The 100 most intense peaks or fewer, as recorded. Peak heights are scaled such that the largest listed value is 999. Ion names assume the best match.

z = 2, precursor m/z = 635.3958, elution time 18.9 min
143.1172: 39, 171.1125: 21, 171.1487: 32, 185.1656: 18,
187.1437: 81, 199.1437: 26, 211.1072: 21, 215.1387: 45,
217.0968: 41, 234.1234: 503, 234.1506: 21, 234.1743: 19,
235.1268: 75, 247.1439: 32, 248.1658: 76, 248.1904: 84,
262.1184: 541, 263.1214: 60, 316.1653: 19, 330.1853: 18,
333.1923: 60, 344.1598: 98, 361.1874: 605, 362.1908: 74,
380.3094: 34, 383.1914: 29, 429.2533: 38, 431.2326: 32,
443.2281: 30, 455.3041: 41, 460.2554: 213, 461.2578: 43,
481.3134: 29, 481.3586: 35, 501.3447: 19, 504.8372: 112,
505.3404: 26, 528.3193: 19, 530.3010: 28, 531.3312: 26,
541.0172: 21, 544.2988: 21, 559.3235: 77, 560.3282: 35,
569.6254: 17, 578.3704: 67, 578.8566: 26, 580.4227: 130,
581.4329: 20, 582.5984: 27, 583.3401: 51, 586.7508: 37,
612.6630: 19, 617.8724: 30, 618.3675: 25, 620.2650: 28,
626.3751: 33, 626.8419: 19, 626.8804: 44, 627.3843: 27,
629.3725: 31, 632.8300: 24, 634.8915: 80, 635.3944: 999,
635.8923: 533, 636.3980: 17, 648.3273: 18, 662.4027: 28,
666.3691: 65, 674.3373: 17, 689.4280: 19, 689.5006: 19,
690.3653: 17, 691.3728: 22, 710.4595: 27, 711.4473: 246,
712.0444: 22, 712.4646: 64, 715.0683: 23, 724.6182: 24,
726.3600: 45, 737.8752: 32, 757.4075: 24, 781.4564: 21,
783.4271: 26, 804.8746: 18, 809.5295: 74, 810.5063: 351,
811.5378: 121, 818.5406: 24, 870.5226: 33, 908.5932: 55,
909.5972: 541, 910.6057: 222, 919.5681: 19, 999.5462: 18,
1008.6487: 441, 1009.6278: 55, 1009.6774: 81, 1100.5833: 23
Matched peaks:
- 248.1904: y2 +PK(+4)
- 380.3094: y3 +K(+4)
- 481.3586: y4 +T
- 580.4227: y5 +V
- 909.5972: y8 +VVM
- 455.3041: y8++
- 504.8372: y9++ +V
- 578.3704: y10++ +F
- 262.1184: b2 +NF
- 361.1874: b3 +V
- 460.2554: b4 +V
- 559.3235: b5 +V
- 690.3653: b6 +M
- 344.1598: b3-NH3
- 443.2281: b4-NH3
- 234.1234: a2
- 333.1923: a3
- 531.3312: a5
- 626.8804: parent-NH3++
- 635.3944: parent++
- 171.1487: internal VV-CO
- 199.1437: internal VV
- 234.1743: internal TK(+4)
- 247.1439: internal FV
- 330.1853: internal VVM
- 429.2533: internal VVVM
- 431.2326: internal VMVT
- 235.1268: a2 M+1
- 263.1214: b2 M+1
- 362.1908: b3 M+1
- 461.2578: b4 M+1
- 505.3404: y9++ M+1
- 560.3282: b5 M+1
- 627.3843: parent-NH3++ M+1
- 635.8923: parent++ M+1
- 636.3980: parent++ M+2
- 910.6057: y8 M+1
Best hit: NFVVVMVTK(+4)PK(+4) (0.99)
Modified residues: a SILAC label on K9 and a SILAC label on K11; Elemental formula: C59H92[2H]8N14O14S; Precursor mass error: +0.3 ppm; Bonds covered: 9 of 10; Order not shown by the fragments: P10-K11

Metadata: The sample comes from Homo sapiens. Conditions of this sample: treatment: vehicle (DMSO). The protein sample was treated with trypsin for digestion. Mass spectrometer Orbitrap Fusion Lumos, fragmentation HCD.